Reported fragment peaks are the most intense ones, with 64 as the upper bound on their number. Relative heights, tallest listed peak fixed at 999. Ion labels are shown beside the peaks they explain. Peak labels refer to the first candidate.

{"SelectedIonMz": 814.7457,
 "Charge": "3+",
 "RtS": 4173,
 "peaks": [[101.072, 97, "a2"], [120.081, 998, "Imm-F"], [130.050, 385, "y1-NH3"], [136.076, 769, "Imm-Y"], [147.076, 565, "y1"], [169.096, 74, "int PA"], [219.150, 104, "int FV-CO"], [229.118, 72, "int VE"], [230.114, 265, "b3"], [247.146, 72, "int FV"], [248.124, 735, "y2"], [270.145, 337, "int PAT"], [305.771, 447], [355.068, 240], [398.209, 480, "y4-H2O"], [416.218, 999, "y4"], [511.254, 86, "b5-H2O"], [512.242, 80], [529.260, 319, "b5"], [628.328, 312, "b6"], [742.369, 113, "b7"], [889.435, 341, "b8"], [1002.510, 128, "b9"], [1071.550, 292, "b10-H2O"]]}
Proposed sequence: AGTE[Carbamidomethyl]LVNFLSYFVELGTQPATQ
Confidence: 0.30
Alternative assignments: [Carbamidomethyl]-AGTELVNFLSYFVELGTQPATQ (0.10); anything else (0.60)
Same sequence; the site is what is uncertain.

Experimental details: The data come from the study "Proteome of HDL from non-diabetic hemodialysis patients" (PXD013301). Material from Homo sapiens was analysed. Sample conditions: material: HDL from plasma; clinical group: healthy control (potential kidney donor). enzyme=trypsin. Source instrument: Q Exactive.